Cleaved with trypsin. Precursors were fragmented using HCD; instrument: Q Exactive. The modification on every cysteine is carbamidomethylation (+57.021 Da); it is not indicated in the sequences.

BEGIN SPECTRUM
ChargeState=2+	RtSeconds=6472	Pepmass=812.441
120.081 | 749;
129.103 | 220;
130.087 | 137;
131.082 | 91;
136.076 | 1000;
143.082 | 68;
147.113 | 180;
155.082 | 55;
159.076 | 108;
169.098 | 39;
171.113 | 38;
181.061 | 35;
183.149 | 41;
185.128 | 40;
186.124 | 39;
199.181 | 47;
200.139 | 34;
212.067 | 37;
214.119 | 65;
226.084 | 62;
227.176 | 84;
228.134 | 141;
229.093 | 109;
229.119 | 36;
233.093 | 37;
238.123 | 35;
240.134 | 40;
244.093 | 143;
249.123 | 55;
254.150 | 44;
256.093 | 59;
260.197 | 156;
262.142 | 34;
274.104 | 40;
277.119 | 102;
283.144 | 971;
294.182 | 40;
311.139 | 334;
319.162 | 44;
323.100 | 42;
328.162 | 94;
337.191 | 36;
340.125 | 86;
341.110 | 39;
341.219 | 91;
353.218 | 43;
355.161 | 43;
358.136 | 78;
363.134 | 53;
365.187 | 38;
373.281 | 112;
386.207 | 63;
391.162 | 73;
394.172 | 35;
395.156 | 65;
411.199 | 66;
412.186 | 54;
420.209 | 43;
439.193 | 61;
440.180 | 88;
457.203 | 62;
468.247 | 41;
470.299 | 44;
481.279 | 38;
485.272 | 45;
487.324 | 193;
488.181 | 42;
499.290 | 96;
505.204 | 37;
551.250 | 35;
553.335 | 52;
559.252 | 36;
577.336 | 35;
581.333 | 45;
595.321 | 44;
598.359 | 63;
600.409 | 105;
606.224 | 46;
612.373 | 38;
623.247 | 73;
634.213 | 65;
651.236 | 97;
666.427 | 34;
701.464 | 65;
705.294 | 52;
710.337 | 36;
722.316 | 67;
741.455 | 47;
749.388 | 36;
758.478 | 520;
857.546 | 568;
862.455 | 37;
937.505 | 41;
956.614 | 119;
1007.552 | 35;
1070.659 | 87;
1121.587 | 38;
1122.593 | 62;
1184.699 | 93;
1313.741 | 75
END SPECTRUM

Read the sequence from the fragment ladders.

With a charge of 2+, the precursor at m/z 812.441 amounts to 1622.867 Da as a neutral molecule.

The y ladder begins at 19.018 (water plus a proton) and is read from the C-terminus:
y1 147.113: +128.095 = K
y2 260.197: +113.084 = L/I
y3 373.281: +113.084 = L/I
y4 487.324: +114.043 = N
y5 600.409: +113.085 = L/I
y7 758.478: +158.069 = a gap that may be A + S, or G + T (this step gives no order)
y8 857.546: +99.068 = V
y9 956.614: +99.068 = V
y10 1070.659: +114.045 = N
y11 1184.699: +114.040 = N
y12 1313.741: +129.042 = E
Going from the last y ion to the whole peptide (MH+): 310.13 = a gap that may be F + Y (this step gives no order)

For the b series, read from the N-terminus and start from a proton (1.007):
b2 311.139: +310.132 = a gap that may be F + Y (this step gives no order)
b3 440.180: +129.041 = E

Putting the steps together: <gap 310.132>ENNVV<gap 158.069>LNLLK. This is not a full sequence. Leu and Ile weigh the same, so both are written L.

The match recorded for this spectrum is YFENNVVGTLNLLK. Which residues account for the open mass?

YF accounts for the 310.132 gap (calc. 310.132).
GT accounts for the 158.069 gap (calc. 158.069).
The peptide's calculated mass is 1622.867 Da.

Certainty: 0.99
Assignments: 120.08 = Imm-F | 129.10 = y(1)-H2O | 130.09 = y(1)-NH3 | 131.08 = internal GT-CO | 136.08 = Imm-Y | 147.11 = y(1) | 159.08 = internal GT | 186.12 = internal NV-CO | 199.18 = internal LL-CO | 200.14 = internal LN-CO | 214.12 = internal NV | 226.08 = internal EN-H2O | 227.18 = internal LL | 228.13 = internal LN | 229.09 = internal NN | 244.09 = internal EN | 249.12 = internal FE-CO | 260.20 = y(2) | 277.12 = internal FE | 283.14 = a(2) | 311.14 = b(2) | 328.16 = internal NNV | 340.13 = internal ENN-H2O | 341.22 = internal LNL | 358.14 = internal ENN | 373.28 = y(3) | 391.16 = internal FEN | 412.19 = a(3) | 440.18 = b(3) | 457.20 = internal ENNV | 470.30 = y(4)-NH3 | 487.32 = y(4) | 505.20 = internal FENN | 600.41 = y(5) | 651.24 = b(5)-NH3 | 741.46 = y(7)-NH3 | 758.48 = y(7) | 857.55 = y(8) | 956.61 = y(9) | 1070.66 = y(10) | 1184.70 = y(11) | 1313.74 = y(12)